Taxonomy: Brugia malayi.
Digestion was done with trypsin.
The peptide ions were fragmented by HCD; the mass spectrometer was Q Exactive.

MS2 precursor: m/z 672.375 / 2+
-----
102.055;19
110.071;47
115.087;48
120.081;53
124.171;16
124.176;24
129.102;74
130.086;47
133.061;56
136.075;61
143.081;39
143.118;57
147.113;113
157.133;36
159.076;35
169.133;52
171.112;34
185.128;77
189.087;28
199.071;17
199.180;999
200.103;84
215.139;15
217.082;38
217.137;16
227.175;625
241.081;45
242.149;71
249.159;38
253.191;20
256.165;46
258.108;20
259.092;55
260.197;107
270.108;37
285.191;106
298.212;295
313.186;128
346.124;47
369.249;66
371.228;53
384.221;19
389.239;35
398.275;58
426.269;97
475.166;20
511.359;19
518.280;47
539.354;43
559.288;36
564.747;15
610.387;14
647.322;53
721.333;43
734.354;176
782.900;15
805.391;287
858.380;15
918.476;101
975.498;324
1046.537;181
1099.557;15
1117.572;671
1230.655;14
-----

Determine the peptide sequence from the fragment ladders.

The precursor at m/z 672.375 with charge 2+ has a neutral mass of 1342.735 Da.

y series | from C-terminus | start H2O + H+ (19.018):
y1 147.113: +128.095 = K
y2 260.197: +113.084 = L/I
y3 389.239: +129.042 = E
y4 518.280: +129.041 = E
y5 647.322: +129.042 = E
y6 734.354: +87.032 = S
y7 805.391: +71.037 = A
y8 918.476: +113.085 = L/I
y9 975.498: +57.022 = G
y10 1046.537: +71.039 = A
y11 1117.572: +71.035 = A
y12 1230.655: +113.083 = L/I
Going from the last y ion to the whole peptide (MH+): 113.09 = L/I

b ions read from the N-terminal end; the starting point is a proton (1.007):
b2 227.175: +226.168 = perhaps L/I + L/I
b3 298.212: +71.037 = A
b4 369.249: +71.037 = A
b5 426.269: +57.020 = G
b6 539.354: +113.085 = L/I
b7 610.387: +71.033 = A

The matched peptide is IIAAGLASEEELK, calculated mass 1342.734 Da. The ladders do not distinguish L from I.

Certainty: very high, 99%
Ions assigned:
- 147.11: y1
- 260.20: y2
- 389.24: y3
- 518.28: y4
- 647.32: y5
- 734.35: y6
- 805.39: y7
- 918.48: y8
- 975.50: y9
- 1046.54: y10
- 1117.57: y11
- 559.29: y11++
- 1230.66: y12
- 227.18: b2
- 298.21: b3
- 369.25: b4
- 426.27: b5
- 539.35: b6
- 610.39: b7
- 129.10: y1-H2O
- 130.09: y1-NH3
- 371.23: y3-H2O
- 1099.56: y11-H2O
- 199.18: a2
- 398.28: a5
- 511.36: a6
- 115.09: internal AA-CO
- 143.08: internal AA
- 143.12: internal GL-CO
- 157.13: internal IA-CO
- 159.08: internal AS
- 171.11: internal GL
- 185.13: internal IA
- 189.09: internal SE-CO
- 199.07: internal SE-H2O
- 200.10: internal AAG
- 217.08: internal SE
- 241.08: internal EE-H2O
- 242.15: internal AGL
- 256.17: internal IAA
- 259.09: internal EE
- 313.19: internal IAAG
- 346.12: internal SEE
- 475.17: internal SEEE
- 102.06: immonium E